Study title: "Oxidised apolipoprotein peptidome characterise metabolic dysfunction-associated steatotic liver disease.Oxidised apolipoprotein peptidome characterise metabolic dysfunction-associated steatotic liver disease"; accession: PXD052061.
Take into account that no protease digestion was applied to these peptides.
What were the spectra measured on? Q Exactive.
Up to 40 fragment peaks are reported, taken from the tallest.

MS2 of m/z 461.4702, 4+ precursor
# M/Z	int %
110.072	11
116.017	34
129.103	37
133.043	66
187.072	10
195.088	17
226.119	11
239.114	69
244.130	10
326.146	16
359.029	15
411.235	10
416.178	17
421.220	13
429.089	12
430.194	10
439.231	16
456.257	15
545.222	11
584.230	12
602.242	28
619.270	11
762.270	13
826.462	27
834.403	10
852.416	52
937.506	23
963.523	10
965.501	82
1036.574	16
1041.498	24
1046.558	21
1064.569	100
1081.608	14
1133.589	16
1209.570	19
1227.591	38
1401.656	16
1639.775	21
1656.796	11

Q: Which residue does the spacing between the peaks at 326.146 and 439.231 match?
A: With a residue mass of 113.084, leucine or isoleucine (L/I) matches the gap of 113.085.

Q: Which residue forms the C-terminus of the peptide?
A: G, that is, glycine.

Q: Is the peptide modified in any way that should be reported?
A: Yes, it is modified: carbamidomethylation on C5 and carbamidomethylation on C10.

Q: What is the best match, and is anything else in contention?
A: {"THSLC(cam)PRLVC(cam)GDKDQG": "99%"}

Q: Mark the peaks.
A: imm. H 110.07, imm. C(cam) 133.04, y2-NH3 187.07, b2 239.11, int. DK 244.13, b3 326.15, a4 411.24, int. GDKD 416.18, b4-H2O 421.22, y4-NH3 430.19, b4 439.23, y5-NH3 545.22, y6-NH3 602.24, y6 619.27, y7-NH3 762.27, b7-H2O 834.40, b7 852.42, a8 937.51, b8 965.50, a9 1036.57, b9-H2O 1046.56, b9 1064.57, y11-NH3 1227.59, b14 1639.78

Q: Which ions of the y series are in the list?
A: y6.